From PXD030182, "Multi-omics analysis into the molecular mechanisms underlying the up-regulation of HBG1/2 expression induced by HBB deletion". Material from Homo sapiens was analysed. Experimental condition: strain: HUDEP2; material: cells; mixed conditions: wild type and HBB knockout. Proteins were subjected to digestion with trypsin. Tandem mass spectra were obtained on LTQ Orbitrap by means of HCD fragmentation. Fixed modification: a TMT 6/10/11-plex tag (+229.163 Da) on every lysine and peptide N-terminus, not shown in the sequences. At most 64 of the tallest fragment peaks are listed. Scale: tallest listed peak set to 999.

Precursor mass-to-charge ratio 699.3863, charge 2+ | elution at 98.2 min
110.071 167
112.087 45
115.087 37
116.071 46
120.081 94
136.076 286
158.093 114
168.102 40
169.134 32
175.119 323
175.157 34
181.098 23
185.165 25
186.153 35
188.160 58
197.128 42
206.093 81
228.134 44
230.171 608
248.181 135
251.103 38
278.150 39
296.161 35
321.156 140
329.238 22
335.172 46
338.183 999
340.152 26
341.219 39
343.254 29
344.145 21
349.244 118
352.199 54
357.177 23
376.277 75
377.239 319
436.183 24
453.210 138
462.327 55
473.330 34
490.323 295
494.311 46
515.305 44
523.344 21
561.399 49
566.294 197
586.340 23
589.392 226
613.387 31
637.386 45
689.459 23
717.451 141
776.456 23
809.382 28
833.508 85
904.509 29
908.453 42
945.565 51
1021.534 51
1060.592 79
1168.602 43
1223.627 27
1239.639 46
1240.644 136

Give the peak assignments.
338.183 -> y2, 230.171 -> intact tag, 175.119 -> y1, 377.239 -> b1, 490.323 -> b2, 136.076 -> immonium Y, 589.392 -> b3, 717.451 -> b4, 321.156 -> y2-NH3, 453.210 -> y3, 349.244 -> a1, 158.093 -> y1-NH3, 120.081 -> immonium F, 1060.592 -> b7, 462.327 -> a2, 945.565 -> b6, 1021.534 -> y8, 561.399 -> a3, 112.087 -> immonium R-NH3, 228.134 -> VQ internal, 908.453 -> y7, 341.219 -> LVQ internal, 809.382 -> y6, 436.183 -> y3-NH3, 357.177 -> QLD internal, 689.459 -> a4, 344.145 -> LDD internal

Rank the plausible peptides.
FLVQLDDYR
Match probability: 0.99

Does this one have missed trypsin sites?
No site was missed.

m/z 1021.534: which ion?
You are looking at y8 at m/z 1021.534, which corresponds to the last 8 residues (LVQLDDYR), charge 1+.